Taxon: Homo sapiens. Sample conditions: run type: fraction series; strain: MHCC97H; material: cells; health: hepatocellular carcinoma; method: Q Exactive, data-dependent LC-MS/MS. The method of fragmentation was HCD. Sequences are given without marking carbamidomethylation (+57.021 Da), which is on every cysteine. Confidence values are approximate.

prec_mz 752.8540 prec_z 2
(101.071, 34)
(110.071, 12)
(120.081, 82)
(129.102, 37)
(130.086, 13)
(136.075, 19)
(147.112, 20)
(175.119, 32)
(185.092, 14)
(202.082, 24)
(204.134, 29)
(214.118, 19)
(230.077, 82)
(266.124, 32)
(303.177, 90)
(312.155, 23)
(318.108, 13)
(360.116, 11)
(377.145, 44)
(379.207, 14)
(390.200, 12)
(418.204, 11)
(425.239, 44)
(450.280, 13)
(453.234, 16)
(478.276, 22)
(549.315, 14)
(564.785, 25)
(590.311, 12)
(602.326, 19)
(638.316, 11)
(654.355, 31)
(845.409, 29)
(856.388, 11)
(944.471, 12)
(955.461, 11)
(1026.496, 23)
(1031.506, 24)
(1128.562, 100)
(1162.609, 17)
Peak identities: imm(Q) 101.071, imm(F) 120.081, y1 175.119, int(PS) 185.092, a2 202.082, int(VN) 214.118, b2 230.077, y2 303.177, b3-NH3 360.116, b3 377.145, y3 418.204, y10²⁺ 564.785, y5 602.326, y11²⁺ 638.316, y7 845.409, y8 944.471, y9 1031.506, y10 1128.562
Proposed sequence: NDFPSVNEAIDQR (near certain, 99%)
Elemental formula: C63H97N19O24; Calculated monoisotopic mass: 1503.6954 Da; Mass error: -1.3 ppm; Matched intensity: 60%; Bonds covered: 9 of 12; From protein: Mediator of RNA polymerase II transcription subunit 22 (MED22, Q15528); Residues: 89-101; Neutral mass: 1503.693 Da